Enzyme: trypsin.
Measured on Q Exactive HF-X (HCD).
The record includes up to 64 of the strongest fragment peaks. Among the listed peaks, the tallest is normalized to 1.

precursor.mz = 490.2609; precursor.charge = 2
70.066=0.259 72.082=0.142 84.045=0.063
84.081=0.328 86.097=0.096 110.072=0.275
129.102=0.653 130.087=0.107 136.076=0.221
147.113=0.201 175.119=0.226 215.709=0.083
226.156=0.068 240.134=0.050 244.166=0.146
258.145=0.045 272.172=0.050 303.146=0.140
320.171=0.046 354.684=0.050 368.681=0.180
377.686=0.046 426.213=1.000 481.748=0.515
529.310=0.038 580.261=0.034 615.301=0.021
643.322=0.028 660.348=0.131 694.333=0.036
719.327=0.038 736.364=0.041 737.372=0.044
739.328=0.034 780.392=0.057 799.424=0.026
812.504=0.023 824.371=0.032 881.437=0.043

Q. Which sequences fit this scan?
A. YRMERPK, 99%

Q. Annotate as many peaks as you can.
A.
ion	m/z
Imm-P	70.07
Imm-E-H2O	84.05
Imm-K-NH3	84.08
y1-H2O	129.10
y1-NH3	130.09
Imm-Y	136.08
y1	147.11
y2-H2O	226.16
y2	244.17
b2-NH3	303.15
b2	320.17
b5²⁺	368.68
prec-NH3²⁺	481.75
y4	529.31
b4	580.26
y5-NH3	643.32
y5	660.35
b5-NH3	719.33
y6-NH3	799.42

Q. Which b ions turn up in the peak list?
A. b2, b4 and b5.